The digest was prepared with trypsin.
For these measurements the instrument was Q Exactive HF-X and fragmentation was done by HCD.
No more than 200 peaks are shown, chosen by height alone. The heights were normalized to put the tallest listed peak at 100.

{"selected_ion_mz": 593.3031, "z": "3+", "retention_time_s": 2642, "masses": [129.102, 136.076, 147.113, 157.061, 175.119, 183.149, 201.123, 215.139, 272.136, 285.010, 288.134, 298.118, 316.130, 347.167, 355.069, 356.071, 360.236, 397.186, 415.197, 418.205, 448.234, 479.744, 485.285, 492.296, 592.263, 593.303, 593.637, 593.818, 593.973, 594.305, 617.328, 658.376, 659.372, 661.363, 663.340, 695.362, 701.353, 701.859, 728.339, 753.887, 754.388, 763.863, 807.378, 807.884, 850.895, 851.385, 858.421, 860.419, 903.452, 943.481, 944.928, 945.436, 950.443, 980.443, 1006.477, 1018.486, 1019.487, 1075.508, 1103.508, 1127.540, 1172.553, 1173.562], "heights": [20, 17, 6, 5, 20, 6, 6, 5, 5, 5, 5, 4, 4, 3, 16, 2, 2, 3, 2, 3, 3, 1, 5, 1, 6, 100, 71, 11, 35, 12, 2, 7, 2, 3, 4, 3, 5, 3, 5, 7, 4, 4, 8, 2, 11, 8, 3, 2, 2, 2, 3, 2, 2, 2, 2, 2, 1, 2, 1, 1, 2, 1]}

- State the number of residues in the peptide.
  15 residues.

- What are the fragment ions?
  [(593.30, "parent+++"), (593.64, "parent+++ isotope"), (593.97, "parent+++ 2nd isotope"), (175.12, "y1"), (136.08, "immonium Y"), (594.31, "parent+++ 3rd isotope"), (658.38, "y6"), (753.89, "y13++"), (272.14, "b2"), (701.35, "b12++"), (754.39, "y13++ isotope"), (695.36, "b6-NH3"), (858.42, "b7-NH3"), (701.86, "b12++ isotope"), (448.23, "y4"), (903.45, "y8"), (1006.48, "b8"), (1103.51, "b9-NH3")]

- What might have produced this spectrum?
  - RDNRVAYMNPIAMAR	0.99

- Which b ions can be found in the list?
  b2, b8 and b12.

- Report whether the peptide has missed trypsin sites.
  2 found, after R1 and R4.

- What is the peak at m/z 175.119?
  It is y1 at m/z 175.119: the last residue (R), charge 1+.

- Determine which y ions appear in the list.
  y1, y4, y6, y8 and y13.